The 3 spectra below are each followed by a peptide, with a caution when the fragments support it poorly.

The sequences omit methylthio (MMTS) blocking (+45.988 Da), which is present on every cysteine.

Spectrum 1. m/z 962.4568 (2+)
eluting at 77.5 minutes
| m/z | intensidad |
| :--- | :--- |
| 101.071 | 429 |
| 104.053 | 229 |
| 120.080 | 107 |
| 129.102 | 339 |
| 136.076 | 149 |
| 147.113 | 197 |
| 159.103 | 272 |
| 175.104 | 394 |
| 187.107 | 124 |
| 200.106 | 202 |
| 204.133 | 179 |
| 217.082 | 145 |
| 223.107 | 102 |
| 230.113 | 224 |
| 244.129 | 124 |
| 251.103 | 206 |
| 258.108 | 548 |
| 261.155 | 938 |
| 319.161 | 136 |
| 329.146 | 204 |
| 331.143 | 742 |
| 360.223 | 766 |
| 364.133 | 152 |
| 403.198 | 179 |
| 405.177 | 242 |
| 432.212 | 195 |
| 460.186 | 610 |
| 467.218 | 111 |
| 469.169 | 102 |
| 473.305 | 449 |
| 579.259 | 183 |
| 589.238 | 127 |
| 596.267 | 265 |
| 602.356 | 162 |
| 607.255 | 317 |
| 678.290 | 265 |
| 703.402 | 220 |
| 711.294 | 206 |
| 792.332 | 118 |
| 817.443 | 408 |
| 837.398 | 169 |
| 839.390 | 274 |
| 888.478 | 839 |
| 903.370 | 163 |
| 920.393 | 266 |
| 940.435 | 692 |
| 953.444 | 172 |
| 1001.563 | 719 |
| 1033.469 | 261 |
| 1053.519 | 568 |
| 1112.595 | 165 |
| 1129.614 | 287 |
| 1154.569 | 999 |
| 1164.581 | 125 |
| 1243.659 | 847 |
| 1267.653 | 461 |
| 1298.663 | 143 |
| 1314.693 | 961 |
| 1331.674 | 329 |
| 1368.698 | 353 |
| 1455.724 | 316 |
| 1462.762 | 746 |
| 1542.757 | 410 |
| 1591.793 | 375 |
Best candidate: YSMSSTLTLTKDEYER
Match probability: 99%
Assignments: 104.05 is immonium M, 136.08 is immonium Y, 223.11 is a2, 251.10 is b2, 364.13 is b3-H2O, 467.22 is y3, 469.17 is b4, 596.27 is y4, 711.29 is y5, 837.40 is y14 2+, 839.39 is y6, 940.44 is y7, 953.44 is p-H2O 2+, 1053.52 is y8, 1154.57 is y9, 1267.65 is y10, 1368.70 is y11, 1455.72 is y12, 1542.76 is y13

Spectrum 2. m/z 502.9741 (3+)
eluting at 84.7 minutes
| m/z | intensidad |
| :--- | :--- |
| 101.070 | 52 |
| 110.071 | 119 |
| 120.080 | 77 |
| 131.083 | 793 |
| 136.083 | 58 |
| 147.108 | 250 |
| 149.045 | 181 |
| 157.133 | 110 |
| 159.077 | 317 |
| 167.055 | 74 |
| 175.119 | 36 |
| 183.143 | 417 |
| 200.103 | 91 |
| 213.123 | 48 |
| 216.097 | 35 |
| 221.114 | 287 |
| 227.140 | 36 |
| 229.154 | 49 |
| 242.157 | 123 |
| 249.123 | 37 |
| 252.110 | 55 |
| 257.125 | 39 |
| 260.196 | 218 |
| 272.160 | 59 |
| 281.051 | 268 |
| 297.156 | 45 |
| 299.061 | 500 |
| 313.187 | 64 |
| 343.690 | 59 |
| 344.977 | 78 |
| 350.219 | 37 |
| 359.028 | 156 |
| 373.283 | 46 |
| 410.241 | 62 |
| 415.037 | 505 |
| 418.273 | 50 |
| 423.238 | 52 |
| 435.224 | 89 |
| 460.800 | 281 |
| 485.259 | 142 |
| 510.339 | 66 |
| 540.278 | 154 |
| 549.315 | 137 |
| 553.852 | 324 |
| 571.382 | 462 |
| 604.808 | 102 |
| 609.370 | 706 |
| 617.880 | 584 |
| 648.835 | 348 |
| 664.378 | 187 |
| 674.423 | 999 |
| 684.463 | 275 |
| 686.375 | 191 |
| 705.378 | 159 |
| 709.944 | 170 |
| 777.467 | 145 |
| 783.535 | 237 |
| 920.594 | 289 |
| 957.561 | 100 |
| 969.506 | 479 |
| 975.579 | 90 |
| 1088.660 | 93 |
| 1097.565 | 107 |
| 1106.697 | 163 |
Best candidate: SAIQSVHVIPTILK isolated at M+1
Match probability: 99%
Assignments: 101.07 is immonium Q, 110.07 is immonium H, 131.08 is a2, 159.08 is b2, 216.10 is int. QS, 229.15 is y4-NH3 2+, 260.20 is y2, 272.16 is b3, 313.19 is int. AIQ, 350.22 is int. HVI, 373.28 is y3, 423.24 is int. SVHV, 460.80 is y8 2+, 510.34 is y9 2+, 553.85 is y10 2+, 571.38 is y5, 609.37 is y11-NH3 2+, 617.88 is y11 2+, 674.42 is y12 2+, 684.46 is y6, 709.94 is y13 2+, 783.54 is y7, 920.59 is y8, 1106.70 is y10

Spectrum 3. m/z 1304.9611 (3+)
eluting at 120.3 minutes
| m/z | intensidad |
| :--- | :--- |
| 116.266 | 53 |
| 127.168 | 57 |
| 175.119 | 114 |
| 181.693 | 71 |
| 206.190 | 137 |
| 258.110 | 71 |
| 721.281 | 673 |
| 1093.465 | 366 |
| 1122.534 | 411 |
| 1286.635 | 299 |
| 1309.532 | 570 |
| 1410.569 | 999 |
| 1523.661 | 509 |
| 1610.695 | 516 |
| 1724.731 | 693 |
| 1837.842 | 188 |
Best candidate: FKSKATLTVDKPSSTAYM(ox)QLSSLTSEDSAVYYCAR isolated at M+2
Match probability: 55%
Assignments: 175.12 is y1, 721.28 is y5, 1093.47 is y9, 1309.53 is y11, 1410.57 is y12, 1523.66 is y13, 1610.70 is y14

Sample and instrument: The enzyme used for digestion was trypsin. Mass spectrometer: LTQ Orbitrap Elite.